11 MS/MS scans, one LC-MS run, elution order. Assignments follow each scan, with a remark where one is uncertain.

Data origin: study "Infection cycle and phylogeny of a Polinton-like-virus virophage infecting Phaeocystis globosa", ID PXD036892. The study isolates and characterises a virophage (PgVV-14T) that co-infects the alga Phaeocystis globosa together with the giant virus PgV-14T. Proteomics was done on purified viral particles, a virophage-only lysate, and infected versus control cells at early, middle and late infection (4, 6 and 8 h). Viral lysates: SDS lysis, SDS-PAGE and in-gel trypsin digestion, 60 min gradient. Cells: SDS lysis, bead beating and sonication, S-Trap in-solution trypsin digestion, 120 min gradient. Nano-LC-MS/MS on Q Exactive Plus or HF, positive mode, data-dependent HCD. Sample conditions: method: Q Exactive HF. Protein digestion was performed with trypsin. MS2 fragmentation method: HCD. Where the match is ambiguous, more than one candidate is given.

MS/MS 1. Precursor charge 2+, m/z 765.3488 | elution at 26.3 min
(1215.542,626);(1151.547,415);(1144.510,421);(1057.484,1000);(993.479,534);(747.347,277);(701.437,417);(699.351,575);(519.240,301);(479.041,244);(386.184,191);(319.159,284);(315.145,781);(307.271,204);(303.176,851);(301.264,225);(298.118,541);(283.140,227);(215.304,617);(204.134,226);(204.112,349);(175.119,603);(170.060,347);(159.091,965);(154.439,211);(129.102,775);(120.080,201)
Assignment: WQASPM[Oxidation]NPQNGGAR
Confidence: very likely
Also possible: none in contention
Ion assignments:
175.119,y1 +R
303.176,y3 +GA
699.351,y7
1057.484,y10 +PM[Oxidation]N
1144.510,y11 +S
1215.542,y12 +A
315.145,b2 +WQ
386.184,b3 +A
993.479,y10-CH4SO
1151.547,y12-CH4SO
298.118,b2-NH3
159.091,W immonium

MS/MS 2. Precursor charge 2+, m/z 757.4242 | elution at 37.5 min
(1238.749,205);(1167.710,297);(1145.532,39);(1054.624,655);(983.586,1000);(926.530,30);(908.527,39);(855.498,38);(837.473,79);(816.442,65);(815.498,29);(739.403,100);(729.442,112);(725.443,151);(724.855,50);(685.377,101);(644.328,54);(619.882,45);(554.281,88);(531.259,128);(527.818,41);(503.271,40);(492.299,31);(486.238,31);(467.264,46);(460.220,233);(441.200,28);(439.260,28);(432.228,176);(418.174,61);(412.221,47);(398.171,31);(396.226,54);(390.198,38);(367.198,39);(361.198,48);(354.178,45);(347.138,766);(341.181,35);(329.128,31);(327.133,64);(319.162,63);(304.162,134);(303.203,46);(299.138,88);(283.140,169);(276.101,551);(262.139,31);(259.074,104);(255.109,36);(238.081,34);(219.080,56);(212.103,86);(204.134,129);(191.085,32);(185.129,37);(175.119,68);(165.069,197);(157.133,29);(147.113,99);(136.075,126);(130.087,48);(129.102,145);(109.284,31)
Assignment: M[Oxidation]QAIAPAAK[Methyl]VLQDK
Confidence: very likely
Also possible: none in contention
Ion assignments:
147.113,y1 +K
262.139,y2 +D
390.198,y3 +Q
815.498,y7
983.586,y9 +PA
492.299,y9++
1054.624,y10 +A
527.818,y10++
1167.710,y11 +I
1238.749,y12 +A
619.882,y12++
276.101,b2 +M[Oxidation]Q
347.138,b3 +A
460.220,b4 +I
531.259,b5 +A
129.102,y1-H2O
130.087,y1-NH3
212.103,b2-CH4SO
259.074,b2-NH3
283.140,b3-CH4SO
329.128,b3-H2O
396.226,b4-CH4SO
467.264,b5-CH4SO
432.228,a4
157.133,int AI-CO
185.129,int AI

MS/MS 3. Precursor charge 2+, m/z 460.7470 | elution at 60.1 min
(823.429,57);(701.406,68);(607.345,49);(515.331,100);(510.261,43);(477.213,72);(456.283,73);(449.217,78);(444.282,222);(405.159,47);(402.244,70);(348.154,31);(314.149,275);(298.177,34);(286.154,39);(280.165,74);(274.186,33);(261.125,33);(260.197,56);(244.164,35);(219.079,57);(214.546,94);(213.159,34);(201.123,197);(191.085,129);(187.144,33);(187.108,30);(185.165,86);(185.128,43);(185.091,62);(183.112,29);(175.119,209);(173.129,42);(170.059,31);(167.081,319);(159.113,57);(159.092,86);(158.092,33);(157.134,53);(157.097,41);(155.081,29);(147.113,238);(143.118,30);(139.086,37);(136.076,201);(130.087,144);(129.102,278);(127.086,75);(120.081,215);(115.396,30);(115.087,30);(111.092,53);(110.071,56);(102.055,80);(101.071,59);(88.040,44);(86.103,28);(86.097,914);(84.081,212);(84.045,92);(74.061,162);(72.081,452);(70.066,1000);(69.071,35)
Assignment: M[Oxidation]AWLQVR as its M+1 isotope
Confidence: likely
Also possible: none in contention
Ion assignments:
175.119,y1 +R
274.186,y2 +V
402.244,y3 +Q
515.331,y4 +L
701.406,y5 +W
219.079,b2 +M[Oxidation]A
405.159,b3 +W
158.092,y1-NH3
155.081,b2-CH4SO
191.085,a2
72.081,V immonium
84.045,Q-NH3 immonium
86.097,L/I immonium
101.071,Q immonium
159.092,W immonium

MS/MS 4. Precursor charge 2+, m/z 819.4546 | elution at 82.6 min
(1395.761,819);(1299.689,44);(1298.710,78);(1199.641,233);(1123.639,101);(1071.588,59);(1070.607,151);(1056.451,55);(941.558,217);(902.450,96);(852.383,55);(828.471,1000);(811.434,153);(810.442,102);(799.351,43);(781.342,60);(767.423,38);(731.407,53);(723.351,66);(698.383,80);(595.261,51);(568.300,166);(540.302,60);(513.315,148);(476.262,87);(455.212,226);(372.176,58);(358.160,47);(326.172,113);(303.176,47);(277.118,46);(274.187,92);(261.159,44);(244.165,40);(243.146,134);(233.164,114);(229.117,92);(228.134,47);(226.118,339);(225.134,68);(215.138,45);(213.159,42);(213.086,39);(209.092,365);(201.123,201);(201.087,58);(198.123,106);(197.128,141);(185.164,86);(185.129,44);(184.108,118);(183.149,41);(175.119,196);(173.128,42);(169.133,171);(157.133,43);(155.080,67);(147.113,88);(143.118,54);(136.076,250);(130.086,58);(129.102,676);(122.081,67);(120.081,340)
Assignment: not identified

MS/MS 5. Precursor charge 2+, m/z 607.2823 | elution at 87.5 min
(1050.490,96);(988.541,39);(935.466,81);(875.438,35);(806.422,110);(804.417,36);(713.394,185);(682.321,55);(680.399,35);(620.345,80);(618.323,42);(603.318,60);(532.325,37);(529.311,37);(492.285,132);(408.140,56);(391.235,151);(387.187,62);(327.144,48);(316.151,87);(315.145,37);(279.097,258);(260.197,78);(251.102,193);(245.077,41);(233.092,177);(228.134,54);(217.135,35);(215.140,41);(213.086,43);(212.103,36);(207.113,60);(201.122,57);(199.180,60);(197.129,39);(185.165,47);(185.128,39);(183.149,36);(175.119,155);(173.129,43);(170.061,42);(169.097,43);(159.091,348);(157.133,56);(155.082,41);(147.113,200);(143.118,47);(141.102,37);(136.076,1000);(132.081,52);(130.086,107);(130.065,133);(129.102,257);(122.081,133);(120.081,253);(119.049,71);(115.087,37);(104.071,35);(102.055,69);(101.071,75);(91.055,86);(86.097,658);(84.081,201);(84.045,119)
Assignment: WSAWSGM[Oxidation]PFK as its M+1 isotope
Confidence: toss-up
Also possible: none in contention
Ion assignments:
147.113,y1 +K
391.235,y3 +PF
682.321,y6 +SGM[Oxidation]
129.102,y1-H2O
130.086,y1-NH3
618.323,y6-CH4SO
875.438,y8-CH4SO
327.144,b3-H2O
84.081,K-NH3 immonium
120.081,F immonium
159.091,W immonium

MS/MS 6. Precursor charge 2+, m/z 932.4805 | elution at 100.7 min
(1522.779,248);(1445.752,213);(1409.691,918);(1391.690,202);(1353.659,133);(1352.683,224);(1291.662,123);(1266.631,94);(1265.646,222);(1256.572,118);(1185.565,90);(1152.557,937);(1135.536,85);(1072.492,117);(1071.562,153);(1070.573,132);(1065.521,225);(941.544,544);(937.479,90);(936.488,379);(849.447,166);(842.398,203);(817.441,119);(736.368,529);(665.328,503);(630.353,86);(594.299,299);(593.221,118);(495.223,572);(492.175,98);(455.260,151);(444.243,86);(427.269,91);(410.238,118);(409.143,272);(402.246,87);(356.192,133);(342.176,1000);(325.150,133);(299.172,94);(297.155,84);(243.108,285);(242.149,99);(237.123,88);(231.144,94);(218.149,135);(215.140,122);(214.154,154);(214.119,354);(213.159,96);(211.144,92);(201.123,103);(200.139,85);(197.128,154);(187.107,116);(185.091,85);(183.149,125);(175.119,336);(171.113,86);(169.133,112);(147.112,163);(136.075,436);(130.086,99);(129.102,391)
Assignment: VNQIGSISESIAAVNM[Dioxidation]AK
Confidence: very likely
Also possible: none in contention
Ion assignments:
147.112,y1 +K
218.149,y2 +A
495.223,y4 +NM[Dioxidation]
665.328,y6 +AV
736.368,y7 +A
849.447,y8 +I
936.488,y9 +S
1065.521,y10 +E
1152.557,y11 +S
1265.646,y12 +I
1352.683,y13 +S
1409.691,y14 +G
1522.779,y15 +I
214.119,b2 +VN
342.176,b3 +Q
455.260,b4 +I
129.102,y1-H2O
130.086,y1-NH3
200.139,y2-H2O
201.123,y2-NH3
1135.536,y11-NH3
1391.690,y14-H2O
325.150,b3-NH3
427.269,a4
171.113,int IG
214.154,int QI-CO
242.149,int QI
243.108,int NQ
299.172,int QIG
356.192,int NQI

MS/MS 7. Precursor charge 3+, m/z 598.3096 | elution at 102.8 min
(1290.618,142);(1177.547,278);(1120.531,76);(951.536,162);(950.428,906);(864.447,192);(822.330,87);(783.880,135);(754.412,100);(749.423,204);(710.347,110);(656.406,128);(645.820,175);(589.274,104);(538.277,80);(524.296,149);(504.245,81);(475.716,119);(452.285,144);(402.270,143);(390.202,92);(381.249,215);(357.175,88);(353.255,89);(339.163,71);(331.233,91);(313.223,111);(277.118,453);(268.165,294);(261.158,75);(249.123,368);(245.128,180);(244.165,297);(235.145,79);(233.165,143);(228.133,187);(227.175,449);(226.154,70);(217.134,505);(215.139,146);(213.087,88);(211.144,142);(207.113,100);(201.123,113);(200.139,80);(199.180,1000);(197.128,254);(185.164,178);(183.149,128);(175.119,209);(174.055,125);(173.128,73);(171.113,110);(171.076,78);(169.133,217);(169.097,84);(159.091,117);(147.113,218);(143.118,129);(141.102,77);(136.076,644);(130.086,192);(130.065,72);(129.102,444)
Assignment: LLFELGGIPEREM[Dioxidation]EK
Confidence: very likely
Also possible: none in contention
Ion assignments:
147.113,y1 +K
950.428,y7
475.716,y7++
1120.531,y9 +GI
1177.547,y10 +G
589.274,y10++
1290.618,y11 +L
645.820,y11++
710.347,y12++ +E
783.880,y13++ +F
227.175,b2 +LL
129.102,y1-H2O
130.086,y1-NH3
199.180,a2
228.133,int LGG
268.165,int GIP
357.175,int ELGG
390.202,int LFE

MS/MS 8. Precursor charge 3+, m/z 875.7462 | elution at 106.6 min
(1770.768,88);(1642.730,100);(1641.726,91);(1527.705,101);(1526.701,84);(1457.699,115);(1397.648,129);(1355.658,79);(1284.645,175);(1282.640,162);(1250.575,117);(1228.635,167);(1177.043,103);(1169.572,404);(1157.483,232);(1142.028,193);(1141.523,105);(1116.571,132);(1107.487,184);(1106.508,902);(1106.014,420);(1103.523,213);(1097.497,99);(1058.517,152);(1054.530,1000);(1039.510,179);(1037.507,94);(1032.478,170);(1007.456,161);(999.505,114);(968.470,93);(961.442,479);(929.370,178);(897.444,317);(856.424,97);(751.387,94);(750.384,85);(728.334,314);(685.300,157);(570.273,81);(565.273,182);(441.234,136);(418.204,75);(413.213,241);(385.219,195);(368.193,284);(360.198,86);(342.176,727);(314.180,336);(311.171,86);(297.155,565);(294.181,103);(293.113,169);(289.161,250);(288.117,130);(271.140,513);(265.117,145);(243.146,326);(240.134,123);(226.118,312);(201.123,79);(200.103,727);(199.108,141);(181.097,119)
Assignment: none found

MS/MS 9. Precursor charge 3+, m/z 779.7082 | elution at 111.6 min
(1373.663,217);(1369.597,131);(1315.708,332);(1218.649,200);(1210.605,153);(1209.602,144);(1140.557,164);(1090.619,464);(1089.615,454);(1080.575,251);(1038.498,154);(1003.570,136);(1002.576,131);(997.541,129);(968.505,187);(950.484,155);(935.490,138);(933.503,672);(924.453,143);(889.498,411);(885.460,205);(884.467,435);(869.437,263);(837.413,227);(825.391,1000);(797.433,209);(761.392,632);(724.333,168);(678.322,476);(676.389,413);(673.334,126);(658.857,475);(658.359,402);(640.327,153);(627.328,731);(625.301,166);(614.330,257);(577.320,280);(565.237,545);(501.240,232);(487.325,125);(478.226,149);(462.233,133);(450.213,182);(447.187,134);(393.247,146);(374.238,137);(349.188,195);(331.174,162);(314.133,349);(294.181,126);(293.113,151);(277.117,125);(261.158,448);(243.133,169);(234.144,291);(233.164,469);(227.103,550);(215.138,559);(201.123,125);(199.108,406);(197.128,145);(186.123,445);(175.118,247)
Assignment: IFEEGPPIVADDEVFVEM[Oxidation]QR as its M+1 isotope
Confidence: very likely
Also possible: none in contention
Ion assignments:
175.118,y1 +R
450.213,y3 +M[Oxidation]Q
678.322,y5 +VE
825.391,y6 +F
924.453,y7 +V
261.158,b2 +IF
761.392,y6-CH4SO
501.240,b4-H2O
233.164,a2

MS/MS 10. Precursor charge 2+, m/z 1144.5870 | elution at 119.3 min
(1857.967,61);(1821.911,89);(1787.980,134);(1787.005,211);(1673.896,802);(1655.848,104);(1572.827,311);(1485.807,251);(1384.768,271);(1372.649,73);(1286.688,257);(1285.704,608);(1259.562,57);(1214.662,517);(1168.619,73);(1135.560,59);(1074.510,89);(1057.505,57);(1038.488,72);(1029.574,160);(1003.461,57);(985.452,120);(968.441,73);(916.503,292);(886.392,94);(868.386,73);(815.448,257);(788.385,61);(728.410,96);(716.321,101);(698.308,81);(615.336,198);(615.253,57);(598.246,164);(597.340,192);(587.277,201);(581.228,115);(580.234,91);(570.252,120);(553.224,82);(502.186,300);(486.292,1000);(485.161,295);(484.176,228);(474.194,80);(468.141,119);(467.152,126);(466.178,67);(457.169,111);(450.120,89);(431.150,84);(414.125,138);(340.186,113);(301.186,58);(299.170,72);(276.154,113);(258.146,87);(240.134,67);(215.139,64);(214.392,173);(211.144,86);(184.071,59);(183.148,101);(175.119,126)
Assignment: SN[Deamidated]NNAITSTVAGQITSIEPLEK
Confidence: toss-up
Also possible: SNN[Deamidated]NAITSTVAGQITSIEPLEK, long shot; SNNN[Deamidated]AITSTVAGQITSIEPLEK, long shot
The doubt is over which residue is modified.
Ion assignments (best match):
276.154,y2 +EK
486.292,y4 +PL
615.336,y5 +E
728.410,y6 +I
815.448,y7 +S
916.503,y8 +T
1029.574,y9 +I
1214.662,y11 +GQ
1285.704,y12 +A
1384.768,y13 +V
1485.807,y14 +T
1572.827,y15 +S
1673.896,y16 +T
1787.005,y17 +I
431.150,b4
502.186,b5 +A
716.321,b7 +IT
1003.461,b10 +STV
1074.510,b11 +A
1259.562,b13 +GQ
1372.649,b14 +I
258.146,y2-H2O
414.125,b4-NH3
484.176,b5-H2O
485.161,b5-NH3
598.246,b6-NH3
698.308,b7-H2O
886.392,b9-H2O
985.452,b10-H2O
1655.848,b17-H2O
474.194,a5
1135.560,precursor-H2O++
183.148,int PL-CO
211.144,int PL
215.139,int IT
299.170,int NAI
340.186,int IEP

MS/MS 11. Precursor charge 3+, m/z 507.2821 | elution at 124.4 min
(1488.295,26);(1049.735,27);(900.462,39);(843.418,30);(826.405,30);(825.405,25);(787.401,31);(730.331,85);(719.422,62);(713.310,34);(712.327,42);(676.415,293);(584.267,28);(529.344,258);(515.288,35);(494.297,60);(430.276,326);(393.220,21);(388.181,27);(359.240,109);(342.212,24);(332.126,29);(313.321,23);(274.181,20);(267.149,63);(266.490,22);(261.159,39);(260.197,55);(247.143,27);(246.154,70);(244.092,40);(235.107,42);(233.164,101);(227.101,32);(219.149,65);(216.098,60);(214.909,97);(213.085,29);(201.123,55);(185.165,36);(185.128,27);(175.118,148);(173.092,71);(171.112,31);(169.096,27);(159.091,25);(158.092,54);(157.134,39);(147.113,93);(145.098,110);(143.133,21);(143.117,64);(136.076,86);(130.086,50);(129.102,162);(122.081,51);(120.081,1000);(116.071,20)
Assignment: TATNVNELFVAIAR as its M+1 isotope
Confidence: near certain
Also possible: none in contention
Ion assignments:
175.118,y1 +R
246.154,y2 +A
359.240,y3 +I
430.276,y4 +A
529.344,y5 +V
676.415,y6 +F
173.092,b2 +TA
388.181,b4 +TN
730.331,b7 +VNE
843.418,b8 +L
158.092,y1-NH3
342.212,y3-NH3
584.267,b6-NH3
712.327,b7-H2O
713.310,b7-NH3
825.405,b8-H2O
145.098,a2
143.117,int VA-CO
157.134,int AI-CO
171.112,int VA
185.128,int AI
216.098,int TN
219.149,int FV-CO
233.164,int LF-CO
244.092,int NE
247.143,int FV
261.159,int LF
120.081,F immonium
826.405,b8-H2O isotope